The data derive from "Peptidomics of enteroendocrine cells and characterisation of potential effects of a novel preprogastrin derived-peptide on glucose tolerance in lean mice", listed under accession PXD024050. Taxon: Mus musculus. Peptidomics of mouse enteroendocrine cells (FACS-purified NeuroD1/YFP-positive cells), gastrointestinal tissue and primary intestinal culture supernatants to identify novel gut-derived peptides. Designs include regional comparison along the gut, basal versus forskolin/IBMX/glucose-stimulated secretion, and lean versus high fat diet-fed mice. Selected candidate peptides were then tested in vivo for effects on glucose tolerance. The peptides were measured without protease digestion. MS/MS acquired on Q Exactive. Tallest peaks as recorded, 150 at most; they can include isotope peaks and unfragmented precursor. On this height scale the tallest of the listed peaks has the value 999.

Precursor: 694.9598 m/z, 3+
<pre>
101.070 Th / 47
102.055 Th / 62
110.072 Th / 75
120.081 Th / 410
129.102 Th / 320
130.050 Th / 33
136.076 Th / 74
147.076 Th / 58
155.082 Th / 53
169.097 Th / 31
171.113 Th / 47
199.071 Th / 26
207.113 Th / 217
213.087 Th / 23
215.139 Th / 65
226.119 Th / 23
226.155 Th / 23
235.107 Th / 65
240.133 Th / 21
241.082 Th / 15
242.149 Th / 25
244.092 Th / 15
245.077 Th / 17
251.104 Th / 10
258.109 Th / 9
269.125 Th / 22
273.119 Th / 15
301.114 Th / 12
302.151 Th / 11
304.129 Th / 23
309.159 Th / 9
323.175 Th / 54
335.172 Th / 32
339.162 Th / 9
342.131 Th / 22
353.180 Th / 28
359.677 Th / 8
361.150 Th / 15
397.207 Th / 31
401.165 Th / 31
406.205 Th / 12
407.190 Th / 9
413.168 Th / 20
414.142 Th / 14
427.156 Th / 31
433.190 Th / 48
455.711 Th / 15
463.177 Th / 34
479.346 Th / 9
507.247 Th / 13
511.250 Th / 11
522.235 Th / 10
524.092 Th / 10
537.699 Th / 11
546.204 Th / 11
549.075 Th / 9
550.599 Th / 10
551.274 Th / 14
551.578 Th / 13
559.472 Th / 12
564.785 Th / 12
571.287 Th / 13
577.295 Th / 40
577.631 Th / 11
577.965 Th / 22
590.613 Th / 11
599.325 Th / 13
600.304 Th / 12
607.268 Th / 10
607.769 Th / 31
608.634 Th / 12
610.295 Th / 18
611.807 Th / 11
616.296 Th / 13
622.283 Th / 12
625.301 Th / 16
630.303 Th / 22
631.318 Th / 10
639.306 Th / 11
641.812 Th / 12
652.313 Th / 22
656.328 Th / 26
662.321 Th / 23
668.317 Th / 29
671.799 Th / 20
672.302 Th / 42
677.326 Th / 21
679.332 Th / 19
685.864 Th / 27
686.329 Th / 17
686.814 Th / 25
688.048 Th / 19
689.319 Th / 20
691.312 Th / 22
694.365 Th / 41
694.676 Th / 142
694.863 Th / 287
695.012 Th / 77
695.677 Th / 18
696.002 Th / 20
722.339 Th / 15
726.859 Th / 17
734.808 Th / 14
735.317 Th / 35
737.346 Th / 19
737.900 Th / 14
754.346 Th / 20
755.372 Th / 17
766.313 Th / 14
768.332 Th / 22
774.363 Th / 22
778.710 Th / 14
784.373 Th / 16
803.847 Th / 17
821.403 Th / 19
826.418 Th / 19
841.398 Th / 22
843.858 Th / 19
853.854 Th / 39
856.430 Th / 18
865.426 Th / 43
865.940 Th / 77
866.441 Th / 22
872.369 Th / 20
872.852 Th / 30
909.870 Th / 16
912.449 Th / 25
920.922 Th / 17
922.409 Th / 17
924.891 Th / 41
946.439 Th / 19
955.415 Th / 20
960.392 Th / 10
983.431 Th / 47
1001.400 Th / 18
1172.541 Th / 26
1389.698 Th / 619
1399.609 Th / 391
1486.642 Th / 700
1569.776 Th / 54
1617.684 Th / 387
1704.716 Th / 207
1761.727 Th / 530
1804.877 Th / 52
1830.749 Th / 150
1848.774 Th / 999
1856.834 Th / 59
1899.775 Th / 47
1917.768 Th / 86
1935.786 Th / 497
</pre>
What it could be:
- FSSGSMSGGAGRC(cam)SSGGFGSRS (almost certain, 99%)
Formula: C81H127N29O32S2; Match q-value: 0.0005; Source protein: Keratin, type II cytoskeletal 4 (Krt4, P07744); Taxon: Mus musculus; Stretches of unproven order: G9-A10, G11-R12, C13-S14, S15-G16, G17-F18, G19-S22
Fragment assignments: 120.081 imm F | 207.113 a2 | 235.107 b2 | 273.119 int SGGA | 304.129 b3-H2O | 361.150 b4-H2O | 406.205 y4 | 607.769 y12^2 | 610.295 y6 | 671.799 y14^2 | 735.317 y16-NH3^2 | 754.346 y8 | 843.858 y18-H2O^2 | 872.369 y19-H2O^2 | 872.852 y19-NH3^2 | 924.891 y20^2 | 1001.400 y10 | 1399.609 y15 | 1486.642 y16 | 1617.684 y17 | 1704.716 y18 | 1761.727 y19 | 1830.749 y20-H2O | 1848.774 y20 | 1935.786 y21